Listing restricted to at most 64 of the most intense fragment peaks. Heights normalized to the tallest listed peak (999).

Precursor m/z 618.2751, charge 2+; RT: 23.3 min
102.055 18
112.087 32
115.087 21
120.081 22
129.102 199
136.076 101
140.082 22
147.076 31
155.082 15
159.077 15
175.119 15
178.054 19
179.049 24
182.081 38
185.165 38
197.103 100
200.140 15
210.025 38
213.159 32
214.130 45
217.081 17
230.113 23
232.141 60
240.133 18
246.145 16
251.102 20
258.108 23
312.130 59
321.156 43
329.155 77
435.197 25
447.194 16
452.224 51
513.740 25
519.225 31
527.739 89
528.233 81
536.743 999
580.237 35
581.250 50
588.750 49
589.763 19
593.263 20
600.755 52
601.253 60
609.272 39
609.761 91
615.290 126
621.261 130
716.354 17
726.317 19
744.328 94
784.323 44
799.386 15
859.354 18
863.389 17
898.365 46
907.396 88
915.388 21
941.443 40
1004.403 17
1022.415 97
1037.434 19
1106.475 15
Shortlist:
1. GRDYEYNRY (very high)
Modifications: none
Theoretical neutral mass: 1234.5367 Da
Error: -0.9 ppm
Matched intensity: 43%
Protein: Heterogeneous nuclear ribonucleoprotein U-like protein 2 (HNRNPUL2, Q1KMD3)
Protein positions: 703-711
Observed mass: 1234.536 Da
Residues whose order the peaks leave open: none
Assigned peaks: b5 621.261, y4 615.290, Imm-Y 136.076, b2-NH3 197.103, y7 1022.415, y5 744.328, prec-NH3++ 609.761, b8++ 527.739, y6 907.396, b3 329.155, b3-NH3 312.130, y3 452.224, y8-NH3++ 581.250, b7 898.365, b2 214.130, b6 784.323, y2-NH3 321.156, prec-H2O++ 609.272, y1 182.081, Imm-R-NH3 112.087, b8-NH3++ 519.225, y3-NH3 435.197, a5 593.263, b8-NH3 1037.434, y5-H2O 726.317, y8++ 589.763, Imm-E 102.055, y7-H2O 1004.403

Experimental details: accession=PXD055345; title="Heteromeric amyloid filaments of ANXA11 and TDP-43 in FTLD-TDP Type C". Sample: Homo sapiens. Recorded for this sample: material: prefrontal cortex, sarkosyl-insoluble filament extract; clinical group: FTLD-TDP type C; extract: sarkosyl-insoluble, chymotrypsin digest; fraction: 1. Digestion enzyme: chymotrypsin. Note that the data were acquired on Q Exactive Plus with HCD fragmentation.